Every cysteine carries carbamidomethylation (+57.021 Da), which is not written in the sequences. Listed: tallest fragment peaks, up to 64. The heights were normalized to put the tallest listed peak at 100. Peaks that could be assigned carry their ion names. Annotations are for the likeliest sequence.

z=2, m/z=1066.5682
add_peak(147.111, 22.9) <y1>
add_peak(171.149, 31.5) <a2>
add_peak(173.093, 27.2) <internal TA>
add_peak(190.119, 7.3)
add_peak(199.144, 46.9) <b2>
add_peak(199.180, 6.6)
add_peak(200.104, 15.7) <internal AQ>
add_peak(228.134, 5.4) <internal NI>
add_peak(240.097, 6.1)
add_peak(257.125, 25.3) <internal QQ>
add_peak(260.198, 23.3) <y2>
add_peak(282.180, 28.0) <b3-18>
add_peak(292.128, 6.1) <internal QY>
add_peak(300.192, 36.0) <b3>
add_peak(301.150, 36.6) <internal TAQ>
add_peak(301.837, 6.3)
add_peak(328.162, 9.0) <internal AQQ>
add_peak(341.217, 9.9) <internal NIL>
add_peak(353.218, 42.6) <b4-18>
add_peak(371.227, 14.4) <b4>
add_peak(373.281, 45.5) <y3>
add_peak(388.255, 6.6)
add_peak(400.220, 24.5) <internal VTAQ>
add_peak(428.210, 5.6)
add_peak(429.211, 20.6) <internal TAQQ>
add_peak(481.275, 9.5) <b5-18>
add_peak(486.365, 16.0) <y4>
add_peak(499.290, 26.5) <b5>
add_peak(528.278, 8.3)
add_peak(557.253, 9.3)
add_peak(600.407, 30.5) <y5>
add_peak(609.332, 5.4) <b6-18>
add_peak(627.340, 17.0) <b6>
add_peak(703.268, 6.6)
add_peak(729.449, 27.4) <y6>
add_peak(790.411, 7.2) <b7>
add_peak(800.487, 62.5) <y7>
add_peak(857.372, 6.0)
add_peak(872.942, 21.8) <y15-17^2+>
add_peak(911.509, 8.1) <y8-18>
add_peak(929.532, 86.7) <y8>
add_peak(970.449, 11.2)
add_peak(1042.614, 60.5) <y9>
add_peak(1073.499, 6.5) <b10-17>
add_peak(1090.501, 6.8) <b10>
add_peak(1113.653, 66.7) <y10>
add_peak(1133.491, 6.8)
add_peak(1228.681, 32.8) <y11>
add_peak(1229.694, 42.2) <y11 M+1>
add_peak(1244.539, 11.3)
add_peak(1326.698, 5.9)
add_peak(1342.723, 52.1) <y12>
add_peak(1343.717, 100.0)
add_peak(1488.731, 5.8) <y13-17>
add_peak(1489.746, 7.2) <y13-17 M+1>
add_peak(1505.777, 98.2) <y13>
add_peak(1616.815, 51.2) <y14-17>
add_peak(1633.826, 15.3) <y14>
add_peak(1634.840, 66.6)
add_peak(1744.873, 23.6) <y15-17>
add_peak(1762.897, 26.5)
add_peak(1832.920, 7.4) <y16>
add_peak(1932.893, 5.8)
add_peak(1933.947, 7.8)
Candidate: VVTAQQYNDALEAENILIK, almost certain
Monoisotopic mass: 2131.1161 Da
Precursor mass error: +2.7 ppm
Cleavages seen: 17 of 18
Protein match: Structural maintenance of chromosomes protein (SMACR_04013, A0A8S8ZMK8)
Organism: Sordaria macrospora
Neutral mass: 2131.122 Da
Stretches of unproven order: none

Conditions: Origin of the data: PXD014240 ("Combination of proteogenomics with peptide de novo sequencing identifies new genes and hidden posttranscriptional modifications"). Sample: Sordaria macrospora. Experimental condition: strain: R19027 (wild type); genotype: wild type; genome: PRJNA391581; material: mycelium; time: 7 days; medium: BMM liquid medium; method: trypsin digestion, pH 8. Proteolysis was carried out with trypsin.